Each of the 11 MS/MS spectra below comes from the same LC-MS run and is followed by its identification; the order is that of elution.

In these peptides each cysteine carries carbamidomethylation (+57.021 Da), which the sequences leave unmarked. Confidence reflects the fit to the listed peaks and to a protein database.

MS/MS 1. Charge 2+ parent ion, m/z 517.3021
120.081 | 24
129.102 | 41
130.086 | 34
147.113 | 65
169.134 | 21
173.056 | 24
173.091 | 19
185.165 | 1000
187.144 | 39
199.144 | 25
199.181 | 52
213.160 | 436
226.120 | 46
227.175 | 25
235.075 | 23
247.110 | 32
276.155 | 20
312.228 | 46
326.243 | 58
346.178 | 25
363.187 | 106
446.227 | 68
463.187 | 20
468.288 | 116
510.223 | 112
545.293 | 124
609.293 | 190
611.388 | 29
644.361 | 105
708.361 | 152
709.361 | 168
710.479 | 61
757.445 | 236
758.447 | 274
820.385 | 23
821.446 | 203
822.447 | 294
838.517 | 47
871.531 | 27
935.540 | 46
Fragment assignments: {"y1 +K": 147.113, "y2 +E": 276.155, "y3 +S": 363.187, "y4 +M[+15.9949]": 510.223, "y5 +V": 609.293, "y6 +V": 708.361, "y7 +I": 821.446, "b2 +VI": 213.160, "b3 +I": 326.243, "b7": 758.447, "y1-H2O": 129.102, "y1-NH3": 130.086, "y4-CH4SO": 446.227, "y5-CH4SO": 545.293, "y6-CH4SO": 644.361, "y7-CH4SO": 757.445, "a2": 185.165, "VV internal": 199.144, "II-CO internal": 199.181, "II internal": 227.175, "M[+15.9949]S internal": 235.075, "VM[+15.9949] internal": 247.110, "IVV internal": 312.228, "VVM[+15.9949] internal": 346.178, "VM[+15.9949]SE internal": 463.187}
Ranked matches: {"VIIVVM[+15.9949]SEK": "99%"}
Backbone bonds with an ion: 7 of 8
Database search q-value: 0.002

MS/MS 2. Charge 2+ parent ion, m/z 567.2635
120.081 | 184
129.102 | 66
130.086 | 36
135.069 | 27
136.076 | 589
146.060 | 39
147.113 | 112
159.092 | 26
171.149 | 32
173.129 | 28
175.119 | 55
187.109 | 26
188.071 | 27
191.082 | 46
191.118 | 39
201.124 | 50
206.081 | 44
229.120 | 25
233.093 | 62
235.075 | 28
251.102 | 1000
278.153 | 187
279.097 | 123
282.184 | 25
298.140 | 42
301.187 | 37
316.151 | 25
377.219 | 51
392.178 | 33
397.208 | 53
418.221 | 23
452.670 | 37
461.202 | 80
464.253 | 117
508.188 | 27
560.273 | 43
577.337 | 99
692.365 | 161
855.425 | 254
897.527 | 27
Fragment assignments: {"y1 +K": 147.113, "y2 +M": 278.153, "y3 +V": 377.219, "y4 +S": 464.253, "y5 +I": 577.337, "y6 +D": 692.365, "y7 +Y": 855.425, "b2 +DY": 279.097, "y1-H2O": 129.102, "y1-NH3": 130.086, "a2": 251.102, "IS-CO internal": 173.129, "SV internal": 187.109, "IS internal": 201.124, "DI internal": 229.120, "DIS-H2O internal": 298.140, "DIS internal": 316.151, "YDI internal": 392.178, "imm Y": 136.076}
Ranked matches: {"DYYDISVMK": "99%"}
Backbone bonds with an ion: 7 of 8
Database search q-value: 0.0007

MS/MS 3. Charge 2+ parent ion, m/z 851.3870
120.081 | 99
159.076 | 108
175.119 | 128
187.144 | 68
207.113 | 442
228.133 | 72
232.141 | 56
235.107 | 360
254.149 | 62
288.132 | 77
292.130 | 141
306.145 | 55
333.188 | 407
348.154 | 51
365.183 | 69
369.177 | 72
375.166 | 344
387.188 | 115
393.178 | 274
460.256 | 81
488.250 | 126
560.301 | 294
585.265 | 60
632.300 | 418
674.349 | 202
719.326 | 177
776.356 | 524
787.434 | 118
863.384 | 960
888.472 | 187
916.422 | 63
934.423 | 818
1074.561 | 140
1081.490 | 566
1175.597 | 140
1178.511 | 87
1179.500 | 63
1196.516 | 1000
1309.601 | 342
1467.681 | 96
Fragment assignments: {"y1 +R": 175.119, "y2 +G": 232.141, "y3 +T": 333.188, "y6 +PSD": 632.300, "y7 +S": 719.326, "y8 +G": 776.356, "y9 +S": 863.384, "y10 +A": 934.423, "y11 +F": 1081.490, "y12 +D": 1196.516, "y13 +I": 1309.601, "y15 +GT": 1467.681, "b2 +SF": 235.107, "b3 +G": 292.130, "b4 +T": 393.178, "y10-H2O": 916.422, "y12-H2O": 1178.511, "y12-NH3": 1179.500, "b4-H2O": 375.166, "b5-H2O": 488.250, "a2": 207.113, "a4": 365.183, "GT internal": 159.076, "FGT-H2O internal": 288.132, "FGT internal": 306.145, "GTID internal": 387.188, "imm F": 120.081}
Ranked matches: {"SFGTIDFASGSPSDTGR": "99%"}
Backbone bonds with an ion: 13 of 16
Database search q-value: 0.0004

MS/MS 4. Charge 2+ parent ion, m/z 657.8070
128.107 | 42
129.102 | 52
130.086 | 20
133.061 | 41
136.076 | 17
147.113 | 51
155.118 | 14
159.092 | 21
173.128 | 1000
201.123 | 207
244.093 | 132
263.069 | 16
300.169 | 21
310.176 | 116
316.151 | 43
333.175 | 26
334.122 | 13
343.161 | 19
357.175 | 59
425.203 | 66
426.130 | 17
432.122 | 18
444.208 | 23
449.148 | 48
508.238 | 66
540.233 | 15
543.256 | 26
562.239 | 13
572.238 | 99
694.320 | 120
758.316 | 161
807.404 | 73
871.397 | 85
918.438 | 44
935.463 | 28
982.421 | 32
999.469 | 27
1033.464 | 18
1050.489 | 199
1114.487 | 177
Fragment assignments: {"y1 +K": 147.113, "y2 +Y": 310.176, "y3 +D": 425.203, "y4 +M[+15.9949]": 572.238, "y5 +W": 758.316, "y6 +L": 871.397, "y8 +DQ": 1114.487, "b2 +TV": 201.123, "b3 +D": 316.151, "b4 +Q": 444.208, "y1-H2O": 129.102, "y1-NH3": 130.086, "y4-CH4SO": 508.238, "y5-CH4SO": 694.320, "y6-CH4SO": 807.404, "y7-CH4SO": 935.463, "y8-CH4SO": 1050.489, "a2": 173.128, "DQ internal": 244.093, "M[+15.9949]D internal": 263.069, "LW internal": 300.169, "WM[+15.9949] internal": 334.122, "VDQ internal": 343.161, "DQL internal": 357.175, "M[+15.9949]DY internal": 426.130, "WM[+15.9949]D internal": 449.148, "DQLW internal": 543.256, "imm Y": 136.076, "imm W": 159.092}
Ranked matches: {"TVDQLWM[+15.9949]DYK": "99%"}
Backbone bonds with an ion: 8 of 9
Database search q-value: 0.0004

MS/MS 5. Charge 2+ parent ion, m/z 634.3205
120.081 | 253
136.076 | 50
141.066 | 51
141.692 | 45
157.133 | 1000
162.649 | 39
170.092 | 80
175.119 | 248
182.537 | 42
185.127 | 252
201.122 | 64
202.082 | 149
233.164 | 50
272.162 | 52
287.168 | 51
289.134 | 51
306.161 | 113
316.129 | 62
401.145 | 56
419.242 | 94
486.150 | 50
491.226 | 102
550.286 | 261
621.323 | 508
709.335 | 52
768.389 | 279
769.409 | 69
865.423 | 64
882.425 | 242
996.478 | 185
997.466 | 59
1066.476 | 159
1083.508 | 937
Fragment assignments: {"y1 +R": 175.119, "y2 +M": 306.161, "y3 +L": 419.242, "y4 +M": 550.286, "y5 +A": 621.323, "y6 +F": 768.389, "y7 +N": 882.425, "y8 +N": 996.478, "y9 +S": 1083.508, "b2 +AI": 185.127, "b3 +S": 272.162, "y2-NH3": 289.134, "y7-NH3": 865.423, "y9-NH3": 1066.476, "a2": 157.133, "IS internal": 201.122, "SN internal": 202.082, "imm F": 120.081}
Ranked matches: {"AISNNFAMLMR": "99%"}
Backbone bonds with an ion: 9 of 10
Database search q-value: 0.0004

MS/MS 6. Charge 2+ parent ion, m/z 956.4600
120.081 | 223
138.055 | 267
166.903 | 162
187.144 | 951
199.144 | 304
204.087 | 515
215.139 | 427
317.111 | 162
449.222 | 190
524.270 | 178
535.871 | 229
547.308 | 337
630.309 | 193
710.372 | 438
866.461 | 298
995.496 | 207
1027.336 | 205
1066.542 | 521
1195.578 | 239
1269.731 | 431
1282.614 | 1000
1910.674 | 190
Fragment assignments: {"y5": 547.308, "y6 +Y": 710.372, "y8 +GV": 866.461, "y9 +E": 995.496, "y10 +A": 1066.542, "y11 +E": 1195.578, "y12 +S": 1282.614, "b2 +TI": 215.139, "b6": 630.309, "a2": 187.144, "DSN internal": 317.111}
Ranked matches: {"TIDSNVSEAEGVYSALEK": "90%"}
Backbone bonds with an ion: 8 of 17
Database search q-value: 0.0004

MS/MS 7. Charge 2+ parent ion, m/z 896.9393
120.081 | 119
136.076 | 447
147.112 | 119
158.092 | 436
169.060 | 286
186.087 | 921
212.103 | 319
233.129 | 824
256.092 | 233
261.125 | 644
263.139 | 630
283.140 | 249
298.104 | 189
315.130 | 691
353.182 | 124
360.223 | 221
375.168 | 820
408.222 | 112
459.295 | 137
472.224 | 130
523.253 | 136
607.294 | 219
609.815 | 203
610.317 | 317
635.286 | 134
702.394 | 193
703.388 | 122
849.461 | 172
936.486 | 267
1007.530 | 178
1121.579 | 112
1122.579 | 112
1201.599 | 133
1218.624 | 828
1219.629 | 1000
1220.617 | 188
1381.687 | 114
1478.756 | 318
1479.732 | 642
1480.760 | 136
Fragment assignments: {"y1 +K": 147.112, "y3 +NV": 360.223, "y4 +V": 459.295, "y6 +GW": 702.394, "y7 +F": 849.461, "y8 +S": 936.486, "y9 +A": 1007.530, "y10 +N": 1121.579, "y11 +P": 1218.624, "y11^2": 609.815, "y12 +Y": 1381.687, "y13 +P": 1478.756, "b2 +NA": 186.087, "b3 +E": 315.130, "y11-NH3": 1201.599, "b2-NH3": 169.060, "b3-NH3": 298.104, "a2": 158.092, "PN internal": 212.103, "PY-CO internal": 233.129, "PY internal": 261.125, "PNA internal": 283.140, "YPN internal": 375.168, "imm F": 120.081, "imm Y": 136.076, "y10 isotope": 1122.579, "y11 isotope": 1219.629}
Ranked matches: {"NAEPYPNASFGWVNVK": "99%"}
Backbone bonds with an ion: 12 of 15
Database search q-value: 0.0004

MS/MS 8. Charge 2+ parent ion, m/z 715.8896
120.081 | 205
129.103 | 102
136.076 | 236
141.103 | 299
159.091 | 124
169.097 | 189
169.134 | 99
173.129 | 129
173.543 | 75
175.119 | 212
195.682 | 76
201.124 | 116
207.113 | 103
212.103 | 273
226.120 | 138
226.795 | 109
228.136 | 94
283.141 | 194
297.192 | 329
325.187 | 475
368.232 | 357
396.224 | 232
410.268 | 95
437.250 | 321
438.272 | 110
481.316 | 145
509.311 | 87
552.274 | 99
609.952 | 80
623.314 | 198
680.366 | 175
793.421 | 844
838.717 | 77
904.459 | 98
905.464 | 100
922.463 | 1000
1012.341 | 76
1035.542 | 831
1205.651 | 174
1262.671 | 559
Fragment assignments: {"y1 +R": 175.119, "y3 +YV": 437.250, "y4 +D": 552.274, "y5 +A": 623.314, "y7 +GI": 793.421, "y8 +E": 922.463, "y9 +I": 1035.542, "y11 +GL": 1205.651, "y12 +G": 1262.671, "y13^2 +P": 680.366, "b2 +AP": 169.097, "b3 +G": 226.120, "b4 +G": 283.141, "b5 +L": 396.224, "b6 +I": 509.311, "y8-H2O": 904.459, "a2": 141.103, "a5": 368.232, "a6": 481.316, "PGG internal": 212.103, "GGL internal": 228.136, "PGGL internal": 325.187, "PGGLI internal": 438.272, "imm Y": 136.076, "y8-H2O isotope": 905.464}
Ranked matches: {"APGGLIEGIADYVR": "99%"}
Backbone bonds with an ion: 11 of 13
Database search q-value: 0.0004

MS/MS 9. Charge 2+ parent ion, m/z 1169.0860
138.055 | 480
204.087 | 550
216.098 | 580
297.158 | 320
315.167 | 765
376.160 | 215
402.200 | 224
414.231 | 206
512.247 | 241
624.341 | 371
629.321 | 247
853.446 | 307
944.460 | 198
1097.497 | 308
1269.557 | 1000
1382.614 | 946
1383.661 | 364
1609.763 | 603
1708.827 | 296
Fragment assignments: {"y5": 624.341, "y8 +SAA": 853.446, "y10 +ED": 1097.497, "y12 +GD": 1269.557, "y15 +NIL": 1609.763, "y16 +V": 1708.827, "b2 +NT": 216.098, "b3 +V": 315.167, "b4 +S": 402.200, "b6 +QV": 629.321, "b3-H2O": 297.158, "b5-H2O": 512.247}
Ranked matches: {"NTVSQVVNILGDEDSAANYLSK": "90%"}
Backbone bonds with an ion: 9 of 21
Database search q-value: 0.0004

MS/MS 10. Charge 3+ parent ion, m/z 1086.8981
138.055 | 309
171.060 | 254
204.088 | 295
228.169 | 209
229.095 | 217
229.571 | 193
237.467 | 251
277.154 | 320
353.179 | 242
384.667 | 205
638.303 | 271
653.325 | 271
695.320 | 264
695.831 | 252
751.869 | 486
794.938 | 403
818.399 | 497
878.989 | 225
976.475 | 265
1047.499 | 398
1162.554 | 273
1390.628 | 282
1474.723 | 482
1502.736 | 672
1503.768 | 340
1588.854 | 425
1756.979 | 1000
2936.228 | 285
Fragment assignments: {"y6": 653.325, "y15": 1588.854, "y15^2": 794.938, "y17 +PA": 1756.979, "y17^2": 878.989, "b8": 818.399, "b10 +SA": 976.475, "b11 +A": 1047.499, "b13^2 +NN": 638.303, "b14^2 +N": 695.320, "b15 +I": 1502.736, "b15^2": 751.869, "a15": 1474.723, "NN internal": 229.095}
Ranked matches: {"RDSTSASLSAANNNIPAPTLNLNGLISAFSNK": "90%"}
Backbone bonds with an ion: 8 of 31
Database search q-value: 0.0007

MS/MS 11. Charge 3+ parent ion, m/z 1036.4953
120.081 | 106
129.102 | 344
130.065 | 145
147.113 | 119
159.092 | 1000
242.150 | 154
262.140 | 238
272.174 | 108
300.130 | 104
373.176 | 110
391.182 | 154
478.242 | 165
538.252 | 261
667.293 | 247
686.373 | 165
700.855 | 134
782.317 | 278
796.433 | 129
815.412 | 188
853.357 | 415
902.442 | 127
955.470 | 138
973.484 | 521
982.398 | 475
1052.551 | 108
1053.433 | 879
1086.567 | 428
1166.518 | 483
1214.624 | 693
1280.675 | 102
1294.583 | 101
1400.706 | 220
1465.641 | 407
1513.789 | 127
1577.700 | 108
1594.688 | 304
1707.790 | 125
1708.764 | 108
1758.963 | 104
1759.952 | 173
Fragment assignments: {"y1 +K": 147.113, "y2 +D": 262.140, "y3 +E": 391.182, "y4 +F": 538.252, "y5 +E": 667.293, "y6 +D": 782.317, "y7 +A": 853.357, "y8 +E": 982.398, "y9 +A": 1053.433, "y10 +L": 1166.518, "y11 +Q": 1294.583, "y13 +GN": 1465.641, "y14 +E": 1594.688, "b6": 686.373, "b7 +E": 815.412, "b8 +S": 902.442, "b9 +A": 973.484, "b10 +I": 1086.567, "b11 +Q": 1214.624, "b12 +W": 1400.706, "b12^2": 700.855, "b13 +L": 1513.789, "y1-H2O": 129.102, "b9-H2O": 955.470, "b9-H2O^2": 478.242, "IQ internal": 242.150, "GNQ internal": 300.130, "imm F": 120.081, "imm W": 159.092}
Ranked matches: {"KIEDSIESAIQWLEGNQLAEADEFEDK": "99%"}
Backbone bonds with an ion: 20 of 26
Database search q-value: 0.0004

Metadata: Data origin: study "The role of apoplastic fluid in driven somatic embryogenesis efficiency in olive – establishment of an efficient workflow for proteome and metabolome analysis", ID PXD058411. Material from Olea europaea subsp. europaea was analysed. The proteins were cleaved with trypsin. Spectrometer: Orbitrap Exploris 240.